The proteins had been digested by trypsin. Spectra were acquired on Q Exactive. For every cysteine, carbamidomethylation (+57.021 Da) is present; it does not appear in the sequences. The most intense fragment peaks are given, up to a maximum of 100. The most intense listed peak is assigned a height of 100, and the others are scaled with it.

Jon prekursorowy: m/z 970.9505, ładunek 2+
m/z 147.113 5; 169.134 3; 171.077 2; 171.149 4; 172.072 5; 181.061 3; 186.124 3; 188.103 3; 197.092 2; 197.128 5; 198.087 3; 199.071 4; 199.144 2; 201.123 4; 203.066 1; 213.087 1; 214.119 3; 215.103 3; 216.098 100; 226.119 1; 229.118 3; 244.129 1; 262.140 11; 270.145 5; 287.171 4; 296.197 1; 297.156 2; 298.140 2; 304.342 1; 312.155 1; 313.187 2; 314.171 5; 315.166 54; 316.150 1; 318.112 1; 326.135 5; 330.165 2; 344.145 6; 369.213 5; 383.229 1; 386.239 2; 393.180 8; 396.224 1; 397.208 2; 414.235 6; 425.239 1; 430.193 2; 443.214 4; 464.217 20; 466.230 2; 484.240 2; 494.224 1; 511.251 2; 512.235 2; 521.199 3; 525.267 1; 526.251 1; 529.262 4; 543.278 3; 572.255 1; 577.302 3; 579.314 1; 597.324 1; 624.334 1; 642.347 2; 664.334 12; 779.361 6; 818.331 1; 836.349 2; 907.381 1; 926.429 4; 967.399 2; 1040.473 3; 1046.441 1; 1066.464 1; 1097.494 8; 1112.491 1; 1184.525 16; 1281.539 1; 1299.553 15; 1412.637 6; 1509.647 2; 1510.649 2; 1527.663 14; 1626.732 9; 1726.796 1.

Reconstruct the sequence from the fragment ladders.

The precursor's neutral mass is 1939.886 Da, given m/z 970.9505 and charge 2+.

y series, read from the C-terminus, beginning at water plus a proton (19.018):
y1 147.113: +128.095 = K
y2 262.140: +115.027 = D
y3 393.180: +131.040 = M
y4 464.217: +71.037 = A
y5 577.302: +113.085 = L/I
y6 664.334: +87.032 = S
y7 779.361: +115.027 = D
y8 926.429: +147.068 = F
y9 1040.473: +114.044 = N
y10 1097.494: +57.021 = G
y11 1184.525: +87.031 = S
y12 1299.553: +115.028 = D
y13 1412.637: +113.084 = L/I
y14 1527.663: +115.026 = D
y15 1626.732: +99.069 = V
From the final y ion to the full peptide (MH+): 314.16 = maybe K + W; order not shown

b ladder, starting at 1.007 for a proton, read from the N-terminus:
b2 216.098: +215.091 = maybe N + T, or Q + S; order not shown
b3 315.166: +99.068 = V
b4 414.235: +99.069 = V
b5 529.262: +115.027 = D
b6 642.347: +113.085 = L/I

Reading, N- to C-terminus: <215.091>VVDLDSGNFDSLAMDK (unresolved stretches are given as masses). Mass does not tell L from I, so L stands for either.

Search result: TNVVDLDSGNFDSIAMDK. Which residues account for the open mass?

TN weighs 215.091, for the gap of 215.091.
Whole peptide: calculated 1939.883 Da, measured 1939.886.

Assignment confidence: secure, 99%
Annotated peaks: b2 = 216.098, b3 = 315.166, y4 = 464.217, y11 = 1184.525, y12 = 1299.553, y14 = 1527.663, y6 = 664.334, y2 = 262.140, y15 = 1626.732, y3 = 393.180, y10 = 1097.494, y13 = 1412.637, y7 = 779.361, int(DLD) = 344.145, b4 = 414.235, int(VVD) = 314.171, int(GN) = 172.072, y1 = 147.113, y8 = 926.429, b5 = 529.262, a3 = 287.171, int(VDLD) = 443.214, int(VV-CO) = 171.149, int(SI) = 201.123, b2-NH3 = 199.071, int(DL) = 229.118, int(VD) = 215.103, y5 = 577.302, a2 = 188.103, int(NV-CO) = 186.124, int(NV) = 214.119, b2-H2O = 198.087, y9 = 1040.473, b3-NH3 = 298.140, y14-NH3 = 1510.649, int(VV) = 199.144, a4 = 386.239, b6 = 642.347, int(NVV) = 313.187, y14-H2O = 1509.647, b3-H2O = 297.156, b5-H2O = 511.251, b4-NH3 = 397.208, b5-NH3 = 512.235, y12-H2O = 1281.539, int(LDS) = 316.150, int(AMD) = 318.112, b4-H2O = 396.224, b6-H2O = 624.334, y2-H2O = 244.129, int(DS) = 203.066